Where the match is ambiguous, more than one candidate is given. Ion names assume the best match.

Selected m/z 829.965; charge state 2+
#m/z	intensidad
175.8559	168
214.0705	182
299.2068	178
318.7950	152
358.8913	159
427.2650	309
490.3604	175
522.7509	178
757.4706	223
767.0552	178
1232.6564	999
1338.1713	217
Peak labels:
| m/z | ion |
|---|---|
| 1232.6564 | y(11) |
| 299.2068 | b(3) |
| 427.2650 | b(4) |
Hits:
1. LGKQPVELSQVFSAR - 60%
2. another sequence or form - 40%
Neutral mass: 1657.915 Da

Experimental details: Source species: Flavobacterium johnsoniae. Protease for the digest: trypsin. The mass spectrometer used for acquisition was Q Exactive Plus. The software merged each recognised isotope cluster into one peak at charge 1.